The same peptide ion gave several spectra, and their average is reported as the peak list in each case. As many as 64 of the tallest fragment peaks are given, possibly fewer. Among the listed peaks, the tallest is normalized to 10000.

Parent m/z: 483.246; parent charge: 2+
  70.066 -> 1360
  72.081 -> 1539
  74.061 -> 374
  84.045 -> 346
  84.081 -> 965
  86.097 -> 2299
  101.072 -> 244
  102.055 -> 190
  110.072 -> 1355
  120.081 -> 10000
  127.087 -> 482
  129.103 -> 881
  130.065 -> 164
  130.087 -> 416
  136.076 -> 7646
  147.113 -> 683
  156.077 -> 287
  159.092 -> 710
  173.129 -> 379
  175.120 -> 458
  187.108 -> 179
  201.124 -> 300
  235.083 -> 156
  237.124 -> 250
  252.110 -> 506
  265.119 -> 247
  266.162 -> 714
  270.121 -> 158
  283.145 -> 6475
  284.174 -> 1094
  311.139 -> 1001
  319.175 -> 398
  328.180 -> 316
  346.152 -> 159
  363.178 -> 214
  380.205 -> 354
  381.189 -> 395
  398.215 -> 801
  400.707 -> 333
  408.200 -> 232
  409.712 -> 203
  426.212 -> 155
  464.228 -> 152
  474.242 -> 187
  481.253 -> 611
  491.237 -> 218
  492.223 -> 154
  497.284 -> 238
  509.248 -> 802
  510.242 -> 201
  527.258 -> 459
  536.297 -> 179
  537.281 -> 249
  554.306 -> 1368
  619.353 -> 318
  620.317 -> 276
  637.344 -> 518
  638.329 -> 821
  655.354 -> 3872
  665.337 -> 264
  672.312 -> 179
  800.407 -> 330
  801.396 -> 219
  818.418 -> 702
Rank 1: FYTGVNHK
Confidence: very high
Modified residues: none | Protein: Elongation factor G (fusA, P0A6M8) | Residues: 32-39 | Taxon: Escherichia coli | Order taken from the database: none
Fragment ions: y1 +K 147.113, y2 +H 284.174, y3 +N 398.215, y4 +V 497.284, y5 +G 554.306, y6 +T 655.354, y6++ 328.180, y7 +Y 818.418, y7++ 409.712, b2 +FY 311.139, y1-H2O 129.103, y1-NH3 130.087, y2-H2O 266.162, y3-H2O 380.205, y3-NH3 381.189, y5-NH3 537.281, y6-H2O 637.344, y6-NH3 638.329, y6-H2O++ 319.175, y7-H2O 800.407, y7-H2O++ 400.707, a2 283.145, precursor-H2O++ 474.242, internal YT-CO 237.124, internal NH 252.110, internal YT 265.119, internal GVNH 408.200, imm V 72.081, imm T 74.061, imm K-NH3 84.081, imm H 110.072, imm F 120.081, imm Y 136.076, y7-H2O iso1 801.396

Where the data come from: Species sampled: Escherichia coli. Fragmented by HCD.